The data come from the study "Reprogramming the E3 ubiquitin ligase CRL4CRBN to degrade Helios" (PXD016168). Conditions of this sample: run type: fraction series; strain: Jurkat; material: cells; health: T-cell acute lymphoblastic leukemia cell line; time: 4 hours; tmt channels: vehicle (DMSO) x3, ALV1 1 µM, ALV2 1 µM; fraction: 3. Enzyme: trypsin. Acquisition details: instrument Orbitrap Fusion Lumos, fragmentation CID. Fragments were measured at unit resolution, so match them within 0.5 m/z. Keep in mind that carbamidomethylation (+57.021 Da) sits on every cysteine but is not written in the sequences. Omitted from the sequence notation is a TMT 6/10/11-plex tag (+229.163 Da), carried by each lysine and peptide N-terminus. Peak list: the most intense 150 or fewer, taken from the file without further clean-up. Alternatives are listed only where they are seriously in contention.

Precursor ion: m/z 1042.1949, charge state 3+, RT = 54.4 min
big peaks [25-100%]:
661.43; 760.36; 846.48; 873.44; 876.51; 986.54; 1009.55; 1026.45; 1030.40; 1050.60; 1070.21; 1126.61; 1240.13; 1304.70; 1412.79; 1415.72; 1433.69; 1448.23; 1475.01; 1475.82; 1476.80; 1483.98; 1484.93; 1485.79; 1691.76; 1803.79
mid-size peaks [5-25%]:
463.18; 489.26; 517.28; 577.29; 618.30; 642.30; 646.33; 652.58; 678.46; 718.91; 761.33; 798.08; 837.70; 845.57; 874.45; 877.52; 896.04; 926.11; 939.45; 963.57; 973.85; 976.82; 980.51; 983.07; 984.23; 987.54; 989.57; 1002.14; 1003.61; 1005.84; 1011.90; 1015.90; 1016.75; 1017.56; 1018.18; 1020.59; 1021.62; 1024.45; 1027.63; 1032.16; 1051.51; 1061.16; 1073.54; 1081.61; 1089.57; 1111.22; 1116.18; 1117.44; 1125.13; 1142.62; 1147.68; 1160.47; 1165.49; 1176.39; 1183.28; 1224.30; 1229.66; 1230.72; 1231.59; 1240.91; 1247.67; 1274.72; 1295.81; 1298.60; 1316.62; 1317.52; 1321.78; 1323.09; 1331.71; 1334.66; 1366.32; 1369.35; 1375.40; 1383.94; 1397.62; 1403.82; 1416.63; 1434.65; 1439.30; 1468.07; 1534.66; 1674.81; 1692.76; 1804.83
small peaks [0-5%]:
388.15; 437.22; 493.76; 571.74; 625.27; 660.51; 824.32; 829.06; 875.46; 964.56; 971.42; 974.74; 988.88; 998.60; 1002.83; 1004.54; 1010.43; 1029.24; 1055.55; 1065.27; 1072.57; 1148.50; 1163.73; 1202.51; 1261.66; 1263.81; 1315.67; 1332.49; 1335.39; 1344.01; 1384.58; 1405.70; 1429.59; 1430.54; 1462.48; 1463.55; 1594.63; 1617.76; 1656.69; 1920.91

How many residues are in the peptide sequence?
The peptide is 26 residues long.

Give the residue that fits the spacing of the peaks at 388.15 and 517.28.
Peak-to-peak difference 129.13; matches glutamate (E), residue mass 129.04.

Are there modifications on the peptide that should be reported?
Nope.

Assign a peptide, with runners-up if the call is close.
ASEENLLSSSSVPSADRDSSPTTNSK
Certainty: confident

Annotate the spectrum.
y2 +SK	463.18
y3 +N	577.29
y4 +T	678.46
y6 +PT	876.51
y7 +S	963.57
y8 +S	1050.60
y9 +D	1165.49
y10 +R	1321.78
y13^2 +SAD	798.08
y14 +P	1691.76
y14^2	846.48
y15^2 +V	896.04
y16^2 +S	939.45
y17^2 +S	983.07
y18^2 +S	1026.45
y19^2 +S	1070.21
y20^2 +L	1126.61
y21^2 +L	1183.28
y22^2 +N	1240.13
y24^2 +EE	1369.35
y25^2 +S	1412.79
b2 +AS	388.15
b3 +E	517.28
b4 +E	646.33
b5 +N	760.36
b6 +L	873.44
b7 +L	986.54
b8 +S	1073.54
b10 +SS	1247.67
b11 +S	1334.66
b12 +V	1433.69
b14 +PS	1617.76
b16 +AD	1803.79
b17^2 +R	980.51
b19^2 +DS	1081.61
b20^2 +S	1125.13
b23^2 +PTT	1274.72
b24^2 +N	1331.71
b25^2 +S	1375.40
y14-NH3	1674.81
y18-H2O^2	1017.56
y19-H2O^2	1061.16
y23-H2O^2	1295.81
y25-H2O^2	1403.82
b8-H2O	1055.55
b9-H2O	1142.62
b10-H2O	1229.66
b11-H2O	1316.62
b12-H2O	1415.72
b20-H2O^2	1116.18
a3	489.26
y23^2 or y10-NH3	1304.70
b6+i	874.45
y6+i	877.52
y7+i	964.56
b7+i	987.54
y8+i	1051.51
b10-H2O+i	1230.72
b11-H2O+i	1317.52
b12-H2O+i	1416.63
b12+i	1434.65
y14+i	1692.76
b16+i	1804.83